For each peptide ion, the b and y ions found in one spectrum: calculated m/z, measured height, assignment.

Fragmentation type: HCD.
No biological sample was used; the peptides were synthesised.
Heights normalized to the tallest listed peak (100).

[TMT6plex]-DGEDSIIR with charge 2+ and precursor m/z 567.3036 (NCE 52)
175.119,100.00[y1] 288.203,11.00[y2] 345.197,25.00[b1] 401.287,3.00[y3] 402.219,14.00[b2]
488.319,31.01[y4] 531.261,28.00[b3] 603.346,5.00[y5] 646.288,100.00[b4] 733.320,22.00[b5]
789.410,7.00[y7]

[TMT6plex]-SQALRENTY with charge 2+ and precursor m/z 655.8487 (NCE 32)
516.298,100.00[b3] 565.312,50.00[b8^2] 629.382,100.00[b4] 994.495,50.00[y8]

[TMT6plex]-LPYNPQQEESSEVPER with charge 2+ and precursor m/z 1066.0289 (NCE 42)
175.119,52.98[y1] 304.162,3.00[y2] 343.254,100.00[b1] 401.214,48.00[y3] 440.307,11.00[b2]
500.283,37.99[y4] 603.370,10.00[b3] 629.325,3.00[y5] 716.357,5.00[y6] 717.413,21.00[b4]
803.389,15.00[y7] 932.432,9.00[y8] 942.525,2.00[b6] 1061.475,6.00[y9] 1070.583,2.00[b7]
1189.533,4.00[y10] 1317.592,1.00[y11] 1414.645,11.00[y12] 1528.687,2.00[y13] 1788.803,2.00[y15]

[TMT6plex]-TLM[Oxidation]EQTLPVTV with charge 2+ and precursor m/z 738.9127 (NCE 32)
219.134,60.01[y2] 318.202,3.75[y3] 331.218,3.75[b1] 415.255,87.50[y4] 444.302,7.50[b2]
528.339,3.75[y5] 591.337,16.25[b3] 720.380,15.00[b4] 848.439,18.75[b5] 886.488,5.00[y8]
949.486,75.00[b6] 1062.570,100.00[b7] 1258.691,11.25[b9]

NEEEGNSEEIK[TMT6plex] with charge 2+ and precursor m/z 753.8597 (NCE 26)
244.093,49.00[b2] 373.135,48.00[b3] 376.276,100.00[y1] 489.360,45.00[y2] 502.178,54.00[b4]
559.199,10.00[b5] 618.402,58.98[y3] 632.317,25.00[y9^2] 673.242,10.00[b6] 747.445,40.99[y4]
834.477,74.02[y5] 948.520,12.00[y6] 1005.541,83.98[y7] 1131.444,11.00[b10] 1134.584,40.99[y8]
1263.627,15.00[y9]